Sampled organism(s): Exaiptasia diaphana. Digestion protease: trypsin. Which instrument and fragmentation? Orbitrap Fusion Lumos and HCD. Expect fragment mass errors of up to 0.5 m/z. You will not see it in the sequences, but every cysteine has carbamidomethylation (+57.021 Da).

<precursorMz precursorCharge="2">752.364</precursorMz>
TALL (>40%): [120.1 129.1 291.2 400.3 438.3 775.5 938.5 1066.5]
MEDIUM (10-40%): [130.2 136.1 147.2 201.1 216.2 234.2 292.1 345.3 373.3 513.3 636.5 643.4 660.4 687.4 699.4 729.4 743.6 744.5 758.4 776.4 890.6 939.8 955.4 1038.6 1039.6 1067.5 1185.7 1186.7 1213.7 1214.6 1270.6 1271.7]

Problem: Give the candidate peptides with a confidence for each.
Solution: RQDLFDYQFGSK
Conf.: 99%

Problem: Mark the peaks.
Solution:
120.1  Imm-F
129.1  a1
136.1  Imm-Y
147.2  y1
216.2  y2-H2O
234.2  y2
291.2  y3
400.3  b3
438.3  y4
513.3  b4
643.4  b5-NH3
660.4  b5
729.4  y6
743.6  precursor-H2O++
758.4  b6-NH3
775.5  b6
776.4  b6 13C
938.5  b7
1038.6  a8
1066.5  b8
1067.5  b8 13C
1213.7  b9
1214.6  b9 13C
1270.6  b10
1271.7  b10 13C

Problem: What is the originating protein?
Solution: B box-type domain-containing protein (A0A913Y015), residues 313 to 324; it is shared, with other genes numbering 2.